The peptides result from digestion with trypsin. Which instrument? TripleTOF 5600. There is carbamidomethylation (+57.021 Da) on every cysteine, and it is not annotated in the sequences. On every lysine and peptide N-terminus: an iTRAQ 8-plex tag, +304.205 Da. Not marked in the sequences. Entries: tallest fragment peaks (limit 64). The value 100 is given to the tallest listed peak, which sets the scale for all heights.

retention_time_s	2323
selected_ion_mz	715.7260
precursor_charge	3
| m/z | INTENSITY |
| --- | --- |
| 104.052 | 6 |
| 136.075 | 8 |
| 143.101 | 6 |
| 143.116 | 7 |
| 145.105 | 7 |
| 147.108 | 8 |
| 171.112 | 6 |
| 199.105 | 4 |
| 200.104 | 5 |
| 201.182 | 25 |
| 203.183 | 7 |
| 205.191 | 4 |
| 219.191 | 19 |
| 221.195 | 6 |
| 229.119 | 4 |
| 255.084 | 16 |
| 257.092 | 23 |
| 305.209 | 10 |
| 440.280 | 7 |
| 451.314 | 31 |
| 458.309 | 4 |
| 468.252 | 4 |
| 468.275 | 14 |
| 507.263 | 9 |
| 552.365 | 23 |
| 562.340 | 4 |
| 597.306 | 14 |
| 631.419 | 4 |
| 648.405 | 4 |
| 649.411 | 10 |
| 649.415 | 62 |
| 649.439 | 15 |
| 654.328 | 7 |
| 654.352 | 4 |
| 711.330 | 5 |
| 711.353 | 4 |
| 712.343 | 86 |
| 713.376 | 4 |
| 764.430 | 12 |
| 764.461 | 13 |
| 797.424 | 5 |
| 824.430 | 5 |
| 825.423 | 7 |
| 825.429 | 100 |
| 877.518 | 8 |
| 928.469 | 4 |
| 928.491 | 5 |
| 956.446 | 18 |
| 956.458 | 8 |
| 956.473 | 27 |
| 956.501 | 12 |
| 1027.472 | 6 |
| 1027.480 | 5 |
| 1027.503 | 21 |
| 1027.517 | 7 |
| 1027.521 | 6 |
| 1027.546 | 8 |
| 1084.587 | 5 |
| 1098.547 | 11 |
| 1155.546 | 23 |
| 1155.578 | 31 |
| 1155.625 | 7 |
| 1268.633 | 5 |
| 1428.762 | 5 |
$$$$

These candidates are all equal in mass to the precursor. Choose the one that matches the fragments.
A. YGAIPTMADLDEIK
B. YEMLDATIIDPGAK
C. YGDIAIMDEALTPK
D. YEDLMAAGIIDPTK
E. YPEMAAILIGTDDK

D, peptide YEDLMAAGIIDPTK. Matched b and y ions per candidate: 2 for A, 4 for B, 4 for C, 12 for D and 3 for E.

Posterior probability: 99%
Marked peaks: 104.052 = immonium M; 136.075 = immonium Y; 143.116 = internal GI-CO; 171.112 = internal GI; 199.105 = internal PT; 200.104 = internal AAG; 229.119 = internal DL; 305.209 = whole tag; 440.280 = a1+; 451.314 = y1+; 468.275 = b1+; 552.365 = y2+; 631.419 = y3-H2O+; 649.415 = y3+; 712.343 = b3+; 825.429 = b4+; 877.518 = y5+; 928.469 = a5+; 956.473 = b5+; 1027.503 = b6+; 1098.547 = b7+; 1155.578 = b8+; 1268.633 = b9+